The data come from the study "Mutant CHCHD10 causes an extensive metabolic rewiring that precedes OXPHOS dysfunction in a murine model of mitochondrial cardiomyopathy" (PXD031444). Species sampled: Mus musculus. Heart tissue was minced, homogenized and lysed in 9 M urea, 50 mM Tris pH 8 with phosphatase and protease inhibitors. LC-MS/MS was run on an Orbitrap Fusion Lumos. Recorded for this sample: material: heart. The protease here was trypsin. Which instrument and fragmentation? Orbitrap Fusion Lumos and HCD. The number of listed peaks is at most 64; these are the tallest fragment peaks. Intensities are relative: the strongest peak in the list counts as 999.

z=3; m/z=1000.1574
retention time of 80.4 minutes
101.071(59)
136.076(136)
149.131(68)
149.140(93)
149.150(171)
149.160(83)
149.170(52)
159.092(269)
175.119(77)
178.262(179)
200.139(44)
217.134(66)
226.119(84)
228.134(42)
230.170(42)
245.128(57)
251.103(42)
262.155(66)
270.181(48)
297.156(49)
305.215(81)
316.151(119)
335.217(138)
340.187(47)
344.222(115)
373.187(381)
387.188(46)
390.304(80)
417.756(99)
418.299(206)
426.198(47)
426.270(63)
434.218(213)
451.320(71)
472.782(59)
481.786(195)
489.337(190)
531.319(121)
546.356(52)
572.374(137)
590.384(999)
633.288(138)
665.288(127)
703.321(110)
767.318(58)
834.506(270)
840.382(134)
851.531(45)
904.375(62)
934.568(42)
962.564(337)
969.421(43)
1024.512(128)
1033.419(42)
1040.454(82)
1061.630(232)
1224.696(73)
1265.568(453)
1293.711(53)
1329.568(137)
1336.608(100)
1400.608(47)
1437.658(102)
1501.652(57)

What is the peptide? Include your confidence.
[TMTpro]-IATPFQVYSWTAPQAEHAM[Oxidation]DC[Carbamidomethyl]VR
Posterior probability: 99%

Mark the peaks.
101.071 -> imm. Q, 136.076 -> imm. Y, 159.092 -> imm. W, 175.119 -> y1, 200.139 -> internal-QV-28, 217.134 -> internal-PF-28, 226.119 -> internal-PQ, 228.134 -> internal-QV, 245.128 -> internal-PF, 251.103 -> internal-YS, 297.156 -> internal-APQ, 305.215 -> cleaved tag, 373.187 -> internal-PFQ, 390.304 -> a1, 418.299 -> b1, 426.198 -> internal-PQAE, 434.218 -> y3, 489.337 -> b2, 572.374 -> b3-18, 590.384 -> b3, 633.288 -> y11-64^2+, 665.288 -> y11^2+, 703.321 -> y6-64, 767.318 -> y6, 834.506 -> b5, 840.382 -> y7-64, 904.375 -> y7, 934.568 -> a6, 962.564 -> b6, 969.421 -> y16^2+, 1033.419 -> y8, 1040.454 -> y9-64, 1061.630 -> b7, 1224.696 -> b8, 1265.568 -> y11-64, 1293.711 -> b9-18, 1329.568 -> y11, 1336.608 -> y12-64, 1400.608 -> y12, 1437.658 -> y13-64, 1501.652 -> y13